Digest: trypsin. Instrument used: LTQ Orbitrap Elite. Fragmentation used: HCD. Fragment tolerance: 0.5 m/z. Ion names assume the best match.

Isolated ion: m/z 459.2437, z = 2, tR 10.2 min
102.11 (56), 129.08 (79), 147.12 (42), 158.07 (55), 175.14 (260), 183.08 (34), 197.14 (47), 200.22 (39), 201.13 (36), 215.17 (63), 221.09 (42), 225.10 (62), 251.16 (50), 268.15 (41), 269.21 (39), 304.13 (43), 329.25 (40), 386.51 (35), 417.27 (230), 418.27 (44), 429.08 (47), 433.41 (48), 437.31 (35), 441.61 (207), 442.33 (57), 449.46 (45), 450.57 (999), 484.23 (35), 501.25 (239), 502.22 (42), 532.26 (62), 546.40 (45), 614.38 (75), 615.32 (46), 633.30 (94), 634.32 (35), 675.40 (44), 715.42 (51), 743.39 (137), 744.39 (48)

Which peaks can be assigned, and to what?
{"175.14": "y1", "304.13": "y2", "417.27": "y3", "532.26": "y4", "633.30": "y5", "501.25": "b4", "614.38": "b5", "743.39": "b6", "158.07": "y1-NH3", "268.15": "b2-NH3", "484.23": "b4-NH3", "715.42": "a6", "450.57": "precursor-H2O^2", "418.27": "y3 M+1", "502.22": "b4 M+1", "634.32": "y5 M+1", "744.39": "b6 M+1"}

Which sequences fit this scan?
{"QRTDIER": "confident, 99%"}

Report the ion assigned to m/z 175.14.
Ion: y1. m/z: 175.14. Corresponds to the last residue (R), charge 1+.